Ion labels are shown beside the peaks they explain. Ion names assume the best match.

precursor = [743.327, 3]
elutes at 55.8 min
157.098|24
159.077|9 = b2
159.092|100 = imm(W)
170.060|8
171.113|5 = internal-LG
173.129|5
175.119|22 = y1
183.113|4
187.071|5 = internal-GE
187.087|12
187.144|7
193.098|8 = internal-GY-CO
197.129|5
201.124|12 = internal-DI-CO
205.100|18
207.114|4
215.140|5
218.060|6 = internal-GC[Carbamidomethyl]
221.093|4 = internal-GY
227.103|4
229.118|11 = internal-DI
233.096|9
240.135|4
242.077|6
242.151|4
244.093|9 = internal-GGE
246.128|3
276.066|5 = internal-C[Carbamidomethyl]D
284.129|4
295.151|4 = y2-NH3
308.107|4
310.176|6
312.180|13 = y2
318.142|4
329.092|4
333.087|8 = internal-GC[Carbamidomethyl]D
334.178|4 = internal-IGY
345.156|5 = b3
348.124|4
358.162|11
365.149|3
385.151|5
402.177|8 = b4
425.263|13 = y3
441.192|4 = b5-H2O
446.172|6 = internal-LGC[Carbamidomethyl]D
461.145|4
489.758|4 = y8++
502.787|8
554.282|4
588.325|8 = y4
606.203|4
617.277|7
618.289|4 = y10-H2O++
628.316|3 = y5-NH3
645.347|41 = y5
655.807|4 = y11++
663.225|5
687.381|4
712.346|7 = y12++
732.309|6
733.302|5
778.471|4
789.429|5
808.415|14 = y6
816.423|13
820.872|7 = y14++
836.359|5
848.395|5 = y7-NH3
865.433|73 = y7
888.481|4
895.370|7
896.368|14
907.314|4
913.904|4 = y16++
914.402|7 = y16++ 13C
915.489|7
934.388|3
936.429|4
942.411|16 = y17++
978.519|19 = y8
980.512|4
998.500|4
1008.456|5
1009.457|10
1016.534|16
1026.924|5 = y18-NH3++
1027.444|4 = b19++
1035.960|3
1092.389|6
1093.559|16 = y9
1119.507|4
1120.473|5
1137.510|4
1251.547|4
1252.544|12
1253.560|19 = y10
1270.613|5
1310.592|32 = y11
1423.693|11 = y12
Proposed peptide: SAWGGEGC[Carbamidomethyl]LGC[Carbamidomethyl]DIGYGYLHR (confidence 99%)
PTMs: carbamidomethylation on C8 and carbamidomethylation on C11; Chemical formula: C96H138N28O30S2; Monoisotopic mass: 2226.9575 Da; Cleavages seen: 16 of 19; Peptide ends: one end was not made by the enzyme

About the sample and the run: The proteins had been digested by trypsin. The fragmentation method was HCD.